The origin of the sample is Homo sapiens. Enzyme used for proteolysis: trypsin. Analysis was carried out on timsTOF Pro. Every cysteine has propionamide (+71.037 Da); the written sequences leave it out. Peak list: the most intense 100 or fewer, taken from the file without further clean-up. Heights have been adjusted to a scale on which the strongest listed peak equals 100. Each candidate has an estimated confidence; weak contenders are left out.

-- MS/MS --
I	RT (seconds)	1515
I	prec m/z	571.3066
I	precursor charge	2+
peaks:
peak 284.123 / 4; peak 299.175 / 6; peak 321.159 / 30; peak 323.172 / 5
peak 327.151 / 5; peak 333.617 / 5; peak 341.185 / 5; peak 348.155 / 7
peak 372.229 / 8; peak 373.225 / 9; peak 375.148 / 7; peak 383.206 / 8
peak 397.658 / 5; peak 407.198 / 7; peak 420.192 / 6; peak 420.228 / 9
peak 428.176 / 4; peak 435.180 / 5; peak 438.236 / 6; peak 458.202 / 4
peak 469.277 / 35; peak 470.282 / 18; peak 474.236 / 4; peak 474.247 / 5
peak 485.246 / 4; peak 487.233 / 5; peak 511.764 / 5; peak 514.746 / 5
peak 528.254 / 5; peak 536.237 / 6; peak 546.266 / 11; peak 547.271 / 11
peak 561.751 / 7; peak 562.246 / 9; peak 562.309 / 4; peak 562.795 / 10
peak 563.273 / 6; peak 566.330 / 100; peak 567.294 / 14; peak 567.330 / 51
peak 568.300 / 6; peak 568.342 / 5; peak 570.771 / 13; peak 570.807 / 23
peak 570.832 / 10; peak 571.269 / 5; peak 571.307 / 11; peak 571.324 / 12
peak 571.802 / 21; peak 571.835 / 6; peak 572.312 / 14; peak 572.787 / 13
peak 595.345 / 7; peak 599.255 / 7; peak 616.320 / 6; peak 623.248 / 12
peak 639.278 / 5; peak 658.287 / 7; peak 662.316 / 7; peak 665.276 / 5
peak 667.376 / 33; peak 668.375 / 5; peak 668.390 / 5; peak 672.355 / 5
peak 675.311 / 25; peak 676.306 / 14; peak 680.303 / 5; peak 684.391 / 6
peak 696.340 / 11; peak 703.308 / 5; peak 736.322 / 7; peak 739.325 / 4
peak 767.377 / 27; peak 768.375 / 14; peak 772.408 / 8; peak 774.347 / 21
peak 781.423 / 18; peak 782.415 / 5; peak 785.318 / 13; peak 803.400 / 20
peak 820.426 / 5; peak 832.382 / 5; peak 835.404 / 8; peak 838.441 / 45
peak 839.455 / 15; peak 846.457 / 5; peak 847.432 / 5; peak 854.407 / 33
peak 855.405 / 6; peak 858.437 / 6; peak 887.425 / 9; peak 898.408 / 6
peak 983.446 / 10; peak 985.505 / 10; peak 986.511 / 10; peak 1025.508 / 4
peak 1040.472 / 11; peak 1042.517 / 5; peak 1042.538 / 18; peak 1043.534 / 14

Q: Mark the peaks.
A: 372.229 -> y3 +PQK | 469.277 -> y4 +P | 566.330 -> y5 +P | 667.376 -> y6 +T | 781.423 -> y7 +N | 838.441 -> y8 +G | 985.505 -> y9 +F | 1042.538 -> y10 +G | 820.426 -> y8-H2O | 1025.508 -> y10-NH3 | 458.202 -> b5-NH3 | 562.795 -> precursor-NH3^2 | 571.307 -> precursor^2 | 323.172 -> PPQ internal | 470.282 -> y4 M+1 | 567.330 -> y5 M+1 | 668.375 -> y6 M+1 | 986.511 -> y9 M+1 | 1043.534 -> y10 M+1

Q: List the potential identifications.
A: VGFGNTPPPQK
Posterior probability: 0.99